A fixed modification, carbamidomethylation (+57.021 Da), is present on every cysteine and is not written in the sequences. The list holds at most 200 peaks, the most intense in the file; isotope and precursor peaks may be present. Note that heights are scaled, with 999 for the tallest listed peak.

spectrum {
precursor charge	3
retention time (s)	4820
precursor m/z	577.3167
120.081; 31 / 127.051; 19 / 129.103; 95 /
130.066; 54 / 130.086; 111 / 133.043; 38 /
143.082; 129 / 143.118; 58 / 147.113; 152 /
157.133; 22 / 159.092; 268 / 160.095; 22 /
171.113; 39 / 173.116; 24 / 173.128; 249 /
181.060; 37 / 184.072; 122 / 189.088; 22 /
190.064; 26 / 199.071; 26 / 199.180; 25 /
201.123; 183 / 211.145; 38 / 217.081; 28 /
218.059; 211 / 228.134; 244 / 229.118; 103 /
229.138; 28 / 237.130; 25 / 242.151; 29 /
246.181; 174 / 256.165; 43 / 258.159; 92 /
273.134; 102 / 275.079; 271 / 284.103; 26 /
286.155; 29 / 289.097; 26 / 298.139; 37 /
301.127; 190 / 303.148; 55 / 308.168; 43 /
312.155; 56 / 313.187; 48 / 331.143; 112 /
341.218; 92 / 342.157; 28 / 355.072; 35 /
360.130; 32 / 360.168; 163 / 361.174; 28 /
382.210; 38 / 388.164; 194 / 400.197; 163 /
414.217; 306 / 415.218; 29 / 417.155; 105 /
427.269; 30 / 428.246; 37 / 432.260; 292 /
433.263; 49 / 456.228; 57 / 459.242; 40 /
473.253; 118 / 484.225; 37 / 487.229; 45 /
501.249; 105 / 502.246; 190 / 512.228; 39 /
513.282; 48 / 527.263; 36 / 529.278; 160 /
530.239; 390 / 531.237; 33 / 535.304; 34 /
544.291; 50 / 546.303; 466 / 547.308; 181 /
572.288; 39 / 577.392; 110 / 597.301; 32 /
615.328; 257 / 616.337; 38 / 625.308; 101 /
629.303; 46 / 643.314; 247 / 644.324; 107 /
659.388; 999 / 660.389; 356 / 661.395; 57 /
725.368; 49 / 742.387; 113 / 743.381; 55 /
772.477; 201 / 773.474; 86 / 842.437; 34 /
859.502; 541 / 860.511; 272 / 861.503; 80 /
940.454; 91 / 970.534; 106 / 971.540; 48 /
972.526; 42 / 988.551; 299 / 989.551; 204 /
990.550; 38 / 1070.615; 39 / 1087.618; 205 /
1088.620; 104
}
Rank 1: AAIGCGIVESILNWVK (99%)
Precursor error: +2.9 ppm | Cleavages seen: 13 of 15 | Observed mass: 1728.928 Da | Order taken from the database: C5-G6
Ion assignments: y1-18 (129.103), y1-17 (130.086), Imm-C(cam) (133.043), b2 (143.082), int. IG-28 (143.118), y1 (147.113), Imm-W (159.092), Imm-W M+1 (160.095), int. IG (171.113), int. SI-28 (173.128), int. ES-28 (189.088), int. GC-28 (190.064), int. ES-18 (199.071), int. SI (201.123), int. ES (217.081), int. GC (218.059), int. LN (228.134), int. VE (229.118), int. LN M+1 (229.138), int. AIG (242.151), y2 (246.181), b3 (256.165), int. WV-28 (258.159), int. NW-28 (273.134), int. GCG (275.079), int. WV (286.155), int. NW (301.127), b4 (313.187), int. IGC (331.143), int. ILN (341.218), int. IGCG (388.164), int. NWV (400.197), y3 (432.260), y3 M+1 (433.263), a6 (502.246), b6-18 (512.228), int. LNWV (513.282), y4-17 (529.278), b6 (530.239), b6 M+1 (531.237), y9-18^2 (535.304), y4 (546.303), y4 M+1 (547.308), a7 (615.328), a7 M+1 (616.337), b7-18 (625.308), b7 (643.314), y5 (659.388), y5 M+1 (660.389), y5 M+2 (661.395), b8 (742.387), y6 (772.477), y6 M+1 (773.474), y7 (859.502), y7 M+1 (860.511), b10-18 (940.454), y8-18 (970.534), y8-18 M+1 (971.540), y8 (988.551), y8 M+1 (989.551), y8 M+2 (990.550), y9 (1087.618), y9 M+1 (1088.620)

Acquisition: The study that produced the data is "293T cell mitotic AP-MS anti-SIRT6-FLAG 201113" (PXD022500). The biological source of the sample is Homo sapiens. Sample details: strain: HEK293T; material: cells; treatment: paclitaxel (mitotic arrest); time: mitosis; medium: DMEM with 10% fetal bovine serum; extract: anti-FLAG immunoprecipitation, in-gel digest. The enzyme used for digestion was trypsin. Instrument: Q Exactive HF, HCD.